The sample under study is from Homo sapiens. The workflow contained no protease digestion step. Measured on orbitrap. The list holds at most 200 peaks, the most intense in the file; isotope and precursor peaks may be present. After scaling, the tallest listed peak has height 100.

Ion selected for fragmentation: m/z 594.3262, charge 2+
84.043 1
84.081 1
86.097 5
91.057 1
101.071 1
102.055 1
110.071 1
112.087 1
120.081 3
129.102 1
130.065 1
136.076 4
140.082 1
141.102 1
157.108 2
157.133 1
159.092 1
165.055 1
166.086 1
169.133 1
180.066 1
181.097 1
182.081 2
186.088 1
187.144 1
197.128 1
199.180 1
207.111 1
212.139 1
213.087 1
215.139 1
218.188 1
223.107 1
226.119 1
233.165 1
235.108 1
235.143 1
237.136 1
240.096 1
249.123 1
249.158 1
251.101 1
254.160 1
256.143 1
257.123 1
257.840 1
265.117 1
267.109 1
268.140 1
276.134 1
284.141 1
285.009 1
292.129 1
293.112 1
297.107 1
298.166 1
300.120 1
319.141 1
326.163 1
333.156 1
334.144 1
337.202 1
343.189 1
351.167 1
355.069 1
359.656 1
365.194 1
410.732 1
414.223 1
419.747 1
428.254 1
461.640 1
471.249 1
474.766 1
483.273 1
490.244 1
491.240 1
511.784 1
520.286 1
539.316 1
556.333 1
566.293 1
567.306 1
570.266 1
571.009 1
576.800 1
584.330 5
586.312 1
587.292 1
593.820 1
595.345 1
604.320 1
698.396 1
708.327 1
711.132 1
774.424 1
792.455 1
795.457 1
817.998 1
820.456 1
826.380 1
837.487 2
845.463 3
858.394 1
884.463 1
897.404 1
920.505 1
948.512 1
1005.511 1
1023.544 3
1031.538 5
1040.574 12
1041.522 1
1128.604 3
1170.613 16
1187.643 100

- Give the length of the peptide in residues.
  Residues: 10.

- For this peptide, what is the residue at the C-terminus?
  Residue: phenylalanine (F).

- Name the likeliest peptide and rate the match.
  RWAGLPRQGF (99%)

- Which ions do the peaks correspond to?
  84.043 imm(Q-NH3), 86.097 imm(L/I), 101.071 imm(Q), 112.087 imm(R-NH3), 120.081 imm(F), 159.092 imm(W), 166.086 y(1), 223.107 y(2), 326.163 b(2)-NH3, 333.156 y(3)-H2O, 334.144 y(3)-NH3, 343.189 b(2), 351.167 y(3), 410.732 b(7)-NH3++, 414.223 b(3), 471.249 b(4), 474.766 b(8)-NH3++, 483.273 b(8)++, 490.244 y(4)-NH3, 511.784 b(9)++, 556.333 a(5), 567.306 b(5)-NH3, 584.330 b(5), 587.292 y(5)-NH3, 604.320 y(5), 774.424 y(7), 820.456 b(7)-NH3, 837.487 b(7), 845.463 y(8), 948.512 b(8)-NH3, 1031.538 y(9), 1187.643 parent